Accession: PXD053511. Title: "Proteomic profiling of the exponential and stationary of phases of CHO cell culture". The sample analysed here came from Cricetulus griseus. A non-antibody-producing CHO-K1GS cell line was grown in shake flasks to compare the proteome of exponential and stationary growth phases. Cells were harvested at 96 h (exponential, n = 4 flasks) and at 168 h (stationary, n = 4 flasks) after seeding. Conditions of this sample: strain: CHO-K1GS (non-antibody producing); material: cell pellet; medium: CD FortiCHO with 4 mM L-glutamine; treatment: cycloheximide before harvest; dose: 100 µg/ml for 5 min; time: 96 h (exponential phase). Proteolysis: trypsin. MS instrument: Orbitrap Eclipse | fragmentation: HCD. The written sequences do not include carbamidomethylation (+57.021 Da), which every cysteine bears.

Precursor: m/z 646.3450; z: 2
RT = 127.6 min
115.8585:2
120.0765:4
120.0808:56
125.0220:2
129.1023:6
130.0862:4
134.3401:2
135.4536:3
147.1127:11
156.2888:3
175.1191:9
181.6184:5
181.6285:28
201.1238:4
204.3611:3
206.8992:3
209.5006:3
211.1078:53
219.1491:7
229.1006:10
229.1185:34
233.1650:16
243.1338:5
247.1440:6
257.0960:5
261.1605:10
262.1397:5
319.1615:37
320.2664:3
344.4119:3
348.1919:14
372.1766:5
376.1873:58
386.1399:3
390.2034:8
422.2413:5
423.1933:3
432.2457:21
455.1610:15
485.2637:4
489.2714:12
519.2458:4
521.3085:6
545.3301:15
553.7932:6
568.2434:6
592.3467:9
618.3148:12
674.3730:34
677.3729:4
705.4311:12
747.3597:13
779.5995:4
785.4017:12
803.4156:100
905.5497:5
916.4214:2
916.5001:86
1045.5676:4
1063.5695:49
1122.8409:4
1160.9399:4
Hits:
1. [+42.0106]-SVFLEELLGDK (confident, 99%)
Modified residues: acetylation on the N-terminus
Molecular formula: C59H94N12O20
Mass error: +3.6 ppm
Share of listed intensity explained: 80%
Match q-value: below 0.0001
Precursor neutral mass: 1290.675 Da
Order not shown by the fragments: S1-V2
Annotation: {"y1 +K": 147.1127, "y2 +D": 262.1397, "y3 +G": 319.1615, "y4 +L": 432.2457, "y5 +L": 545.3301, "y6 +E": 674.3730, "y7 +E": 803.4156, "y8 +L": 916.5001, "y9 +F": 1063.5695, "b2 +[+42.0106]-SV": 229.1185, "b3 +F": 376.1873, "b4 +L": 489.2714, "b5 +E": 618.3148, "b6 +E": 747.3597, "y1-H2O": 129.1023, "y1-NH3": 130.0862, "y7-H2O": 785.4017, "y9-H2O": 1045.5676, "b2-H2O": 211.1078, "a2": 201.1238, "a3": 348.1919, "internal-VF-CO": 219.1491, "internal-FL-CO": 233.1650, "internal-LE": 243.1338, "internal-VF": 247.1440, "internal-FL": 261.1605, "internal-LEE": 372.1766, "internal-FLE": 390.2034, "internal-LEEL": 485.2637, "internal-FLEE": 519.2458, "F immonium": 120.0808}